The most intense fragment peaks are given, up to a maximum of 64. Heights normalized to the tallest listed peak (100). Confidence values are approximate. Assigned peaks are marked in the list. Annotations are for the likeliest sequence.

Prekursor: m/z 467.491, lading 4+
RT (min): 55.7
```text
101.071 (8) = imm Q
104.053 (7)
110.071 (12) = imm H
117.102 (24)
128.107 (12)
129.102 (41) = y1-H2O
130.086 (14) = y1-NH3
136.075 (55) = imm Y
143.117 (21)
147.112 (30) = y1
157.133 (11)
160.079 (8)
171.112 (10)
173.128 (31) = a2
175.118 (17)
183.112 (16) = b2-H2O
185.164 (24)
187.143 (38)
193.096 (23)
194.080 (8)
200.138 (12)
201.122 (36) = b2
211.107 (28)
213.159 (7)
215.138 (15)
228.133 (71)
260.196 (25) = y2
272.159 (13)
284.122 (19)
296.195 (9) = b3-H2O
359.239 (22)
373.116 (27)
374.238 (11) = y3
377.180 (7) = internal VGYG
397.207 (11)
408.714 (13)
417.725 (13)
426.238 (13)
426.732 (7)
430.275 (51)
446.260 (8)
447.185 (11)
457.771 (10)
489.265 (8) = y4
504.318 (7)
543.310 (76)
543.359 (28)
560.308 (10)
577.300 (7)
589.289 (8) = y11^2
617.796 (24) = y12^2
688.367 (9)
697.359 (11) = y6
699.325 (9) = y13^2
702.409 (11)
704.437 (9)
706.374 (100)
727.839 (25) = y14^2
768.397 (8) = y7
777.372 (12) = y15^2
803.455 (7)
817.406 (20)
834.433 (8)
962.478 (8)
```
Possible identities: {"VTIVGYGSQGHAHAN[+0.9840]NLK": "85%", "VTIVGYGSQGHAHANN[+0.9840]LK": "10%"}
Same sequence; the site is what is uncertain.
PTMs: deamidation on N15
Matched intensity: 32%
Cleavages seen: 12 of 17
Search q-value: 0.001
Measured neutral mass: 1865.935 Da
Order not fixed by the main ion series: V1-T2, S8-H11, H13-A14

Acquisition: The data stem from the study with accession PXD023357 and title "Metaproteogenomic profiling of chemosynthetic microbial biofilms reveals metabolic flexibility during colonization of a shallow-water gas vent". Conditions of this sample: organism: microbial mat metagenome (Epsilon- and Gammaproteobacteria); material: filamentous microbial biofilm; setting: shallow-water marine gas vent, about 3 m depth; extract: total protein, Laemmli buffer and urea, in-gel trypsin digest; method: label-free nanoLC-MS/MS, C18, Q Exactive HF, data-dependent acquisition. The protease here was trypsin.